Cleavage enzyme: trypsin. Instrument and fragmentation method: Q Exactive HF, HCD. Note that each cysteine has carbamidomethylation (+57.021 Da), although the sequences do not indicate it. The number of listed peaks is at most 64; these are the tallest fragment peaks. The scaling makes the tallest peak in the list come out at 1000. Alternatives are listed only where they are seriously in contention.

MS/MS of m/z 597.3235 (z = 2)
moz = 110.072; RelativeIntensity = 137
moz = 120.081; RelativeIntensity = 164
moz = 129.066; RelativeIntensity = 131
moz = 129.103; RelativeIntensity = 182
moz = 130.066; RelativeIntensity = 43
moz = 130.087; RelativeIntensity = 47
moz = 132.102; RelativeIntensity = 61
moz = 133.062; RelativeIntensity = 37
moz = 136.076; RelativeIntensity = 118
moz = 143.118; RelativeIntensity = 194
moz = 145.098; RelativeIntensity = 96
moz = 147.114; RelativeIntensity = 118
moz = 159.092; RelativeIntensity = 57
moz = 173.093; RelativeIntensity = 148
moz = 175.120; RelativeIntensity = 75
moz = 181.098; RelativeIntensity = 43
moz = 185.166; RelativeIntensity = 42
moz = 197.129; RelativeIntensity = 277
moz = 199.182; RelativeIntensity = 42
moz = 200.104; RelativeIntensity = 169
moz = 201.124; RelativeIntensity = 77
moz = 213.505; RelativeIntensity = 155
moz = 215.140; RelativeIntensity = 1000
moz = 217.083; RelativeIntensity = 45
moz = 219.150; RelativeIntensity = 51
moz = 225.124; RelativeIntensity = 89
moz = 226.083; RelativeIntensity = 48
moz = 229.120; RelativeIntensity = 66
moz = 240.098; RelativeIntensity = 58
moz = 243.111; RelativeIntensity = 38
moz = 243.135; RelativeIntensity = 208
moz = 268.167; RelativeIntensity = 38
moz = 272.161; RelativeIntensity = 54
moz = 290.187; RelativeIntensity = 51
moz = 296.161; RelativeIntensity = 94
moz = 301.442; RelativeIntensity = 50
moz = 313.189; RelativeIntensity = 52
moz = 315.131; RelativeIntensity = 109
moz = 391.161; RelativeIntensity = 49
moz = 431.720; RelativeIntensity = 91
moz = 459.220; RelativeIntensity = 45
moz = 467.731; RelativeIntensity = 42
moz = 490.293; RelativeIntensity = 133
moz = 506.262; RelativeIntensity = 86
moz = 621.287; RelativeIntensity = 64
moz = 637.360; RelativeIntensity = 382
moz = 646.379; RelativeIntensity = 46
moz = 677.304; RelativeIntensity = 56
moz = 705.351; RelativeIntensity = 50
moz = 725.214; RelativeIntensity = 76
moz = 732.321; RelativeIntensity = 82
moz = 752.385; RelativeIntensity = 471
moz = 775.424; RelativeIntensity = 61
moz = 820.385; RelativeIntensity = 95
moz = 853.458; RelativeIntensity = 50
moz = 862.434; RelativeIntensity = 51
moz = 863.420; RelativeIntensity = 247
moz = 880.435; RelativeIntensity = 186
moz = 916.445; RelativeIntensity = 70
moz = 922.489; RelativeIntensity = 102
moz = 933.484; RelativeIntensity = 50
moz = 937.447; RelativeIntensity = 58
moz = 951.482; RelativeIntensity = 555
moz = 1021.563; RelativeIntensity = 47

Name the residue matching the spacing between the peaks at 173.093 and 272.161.
Gap: 99.068 | Match: valine (V) | Residue mass: 99.068

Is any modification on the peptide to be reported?
None.

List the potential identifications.
- TAVFESDIALK | near certain

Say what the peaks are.
863.420 is b8, 129.103 is y1-H2O, 120.081 is imm(F), 173.093 is b2, 147.114 is y1, 922.489 is y8, 145.098 is a2, 732.321 is b7-H2O, 916.445 is b9-H2O, 775.424 is y7, 272.161 is b3, 130.087 is y1-NH3, 1021.563 is y9, 646.379 is y6

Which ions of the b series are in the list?
b2, b3 and b8.

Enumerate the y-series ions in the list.
y1, y6, y7, y8 and y9.

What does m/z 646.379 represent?
The ion y6 accounts for m/z 646.379: the last 6 residues (SDIALK), charge 1+.